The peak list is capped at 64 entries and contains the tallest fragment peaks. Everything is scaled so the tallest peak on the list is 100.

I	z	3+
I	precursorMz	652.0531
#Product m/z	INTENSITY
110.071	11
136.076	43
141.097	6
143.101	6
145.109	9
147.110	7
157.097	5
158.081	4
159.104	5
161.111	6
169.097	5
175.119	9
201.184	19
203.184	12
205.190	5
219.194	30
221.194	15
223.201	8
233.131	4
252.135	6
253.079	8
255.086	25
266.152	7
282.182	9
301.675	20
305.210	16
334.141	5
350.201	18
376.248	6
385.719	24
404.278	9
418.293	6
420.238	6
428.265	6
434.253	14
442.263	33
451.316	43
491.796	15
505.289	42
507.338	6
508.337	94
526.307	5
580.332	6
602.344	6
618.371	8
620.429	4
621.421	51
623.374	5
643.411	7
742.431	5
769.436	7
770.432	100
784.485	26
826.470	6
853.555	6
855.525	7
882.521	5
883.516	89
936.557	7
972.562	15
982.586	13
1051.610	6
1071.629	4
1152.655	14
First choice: [iTRAQ8plex]-EAPPAIVSTYLGK[iTRAQ8plex]
Match confidence: 99%
PTMs: an iTRAQ 8-plex tag on the N-terminus and an iTRAQ 8-plex tag on K13
Molecular formula: C76[13C]14H148N20[15N]2O25
Intensity explained: 58%
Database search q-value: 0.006
Measured neutral mass: 1953.137 Da
Interpreted peaks: 136.076: imm(Y), 169.097: internal AP, 282.182: internal PAI, 305.210: cleaved tag, 434.253: b1, 451.316: y1, 505.289: b2, 508.337: y2, 602.344: b3, 621.421: y3, 770.432: b5, 784.485: y4, 855.525: a6, 883.516: b6, 972.562: y6, 982.586: b7, 1051.610: b8-H2O, 1071.629: y7, 1152.655: b9-H2O

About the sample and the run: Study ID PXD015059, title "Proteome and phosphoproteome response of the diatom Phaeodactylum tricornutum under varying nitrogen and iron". The biological source of the sample is Phaeodactylum tricornutum. Sample conditions: material: cells. Protein cleavage by trypsin. The measurements were made on LTQ Orbitrap Velos.